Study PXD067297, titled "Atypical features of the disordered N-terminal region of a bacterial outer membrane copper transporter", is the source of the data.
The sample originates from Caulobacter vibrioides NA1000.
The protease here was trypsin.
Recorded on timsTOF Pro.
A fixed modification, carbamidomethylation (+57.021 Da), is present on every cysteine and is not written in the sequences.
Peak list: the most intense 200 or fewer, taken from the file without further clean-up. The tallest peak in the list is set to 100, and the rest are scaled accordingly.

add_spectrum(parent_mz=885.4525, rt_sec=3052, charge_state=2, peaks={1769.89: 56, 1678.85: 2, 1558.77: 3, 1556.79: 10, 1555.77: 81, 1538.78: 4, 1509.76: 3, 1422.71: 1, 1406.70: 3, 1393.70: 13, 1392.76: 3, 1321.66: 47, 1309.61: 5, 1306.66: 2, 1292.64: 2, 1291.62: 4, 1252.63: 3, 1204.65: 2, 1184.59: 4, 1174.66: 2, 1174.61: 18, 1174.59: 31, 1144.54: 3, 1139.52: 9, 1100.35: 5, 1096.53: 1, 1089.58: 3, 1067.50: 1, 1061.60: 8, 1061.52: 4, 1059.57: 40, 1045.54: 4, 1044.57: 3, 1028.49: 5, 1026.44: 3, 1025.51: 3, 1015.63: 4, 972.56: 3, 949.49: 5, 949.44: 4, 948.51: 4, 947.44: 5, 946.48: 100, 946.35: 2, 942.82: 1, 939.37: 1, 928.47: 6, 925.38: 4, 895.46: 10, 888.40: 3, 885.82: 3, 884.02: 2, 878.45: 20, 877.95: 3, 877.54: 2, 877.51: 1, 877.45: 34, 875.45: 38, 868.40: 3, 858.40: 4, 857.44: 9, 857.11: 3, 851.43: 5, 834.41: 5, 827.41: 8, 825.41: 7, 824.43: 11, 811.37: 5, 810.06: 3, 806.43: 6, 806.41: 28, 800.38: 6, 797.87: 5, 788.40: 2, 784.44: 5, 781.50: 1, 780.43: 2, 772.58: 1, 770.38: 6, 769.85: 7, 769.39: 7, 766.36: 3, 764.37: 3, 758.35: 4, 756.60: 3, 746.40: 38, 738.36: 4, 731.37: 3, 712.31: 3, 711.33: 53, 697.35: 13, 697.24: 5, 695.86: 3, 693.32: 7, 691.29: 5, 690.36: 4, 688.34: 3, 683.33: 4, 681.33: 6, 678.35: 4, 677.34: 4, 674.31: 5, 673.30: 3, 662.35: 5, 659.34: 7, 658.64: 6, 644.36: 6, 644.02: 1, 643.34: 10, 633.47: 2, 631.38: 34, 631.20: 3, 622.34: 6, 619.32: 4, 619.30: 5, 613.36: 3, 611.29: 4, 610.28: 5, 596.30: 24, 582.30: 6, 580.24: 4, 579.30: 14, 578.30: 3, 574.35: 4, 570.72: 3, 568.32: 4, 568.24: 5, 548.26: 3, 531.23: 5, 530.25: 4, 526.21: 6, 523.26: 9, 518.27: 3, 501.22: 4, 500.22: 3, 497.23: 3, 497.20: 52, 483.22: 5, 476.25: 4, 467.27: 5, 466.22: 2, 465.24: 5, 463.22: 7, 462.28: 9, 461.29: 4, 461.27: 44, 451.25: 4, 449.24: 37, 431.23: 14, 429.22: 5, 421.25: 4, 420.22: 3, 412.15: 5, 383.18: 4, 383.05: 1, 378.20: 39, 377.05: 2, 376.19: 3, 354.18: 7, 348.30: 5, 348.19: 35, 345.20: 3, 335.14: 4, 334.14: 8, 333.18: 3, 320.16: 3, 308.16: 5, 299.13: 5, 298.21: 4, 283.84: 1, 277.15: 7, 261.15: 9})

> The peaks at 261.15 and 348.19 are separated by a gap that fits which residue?
The step is 87.04; serine (S) has residue mass 87.03 and matches it.

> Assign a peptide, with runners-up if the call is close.
  TIYAFDLAEDGLLSNK - high

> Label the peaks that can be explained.
y9 (946.48), y14 (1555.77), prec (1769.89), b6 (711.33), int(YAFD) (497.20), y12 (1321.66), y4 (461.27), y10 (1059.57), b3 (378.20), y8 (875.45), y7 (746.40), b4 (449.24), y3 (348.19), y6 (631.38), b8-H2O (877.45), y11 (1174.59), b7-H2O (806.41), b5 (596.30), b4-H2O (431.23), y11-NH3++ (579.30), b7 (824.43), b8 (895.46), y8-H2O (857.44), b10 (1139.52), y2 (261.15), int(AFD) (334.14), y14-H2O++ (769.39), b6-H2O (693.32), y9-H2O (928.47), y8-H2O++ (429.22), b12 (1309.61), y9-NH3++ (465.24), b12-H2O (1291.62), a4 (421.25), y5 (574.35), b5-H2O (578.30), b14 (1509.76), int(FDL) (376.19), y6-H2O (613.36), y13-NH3++ (688.34), b12-H2O iso1 (1292.64), b13 (1422.71)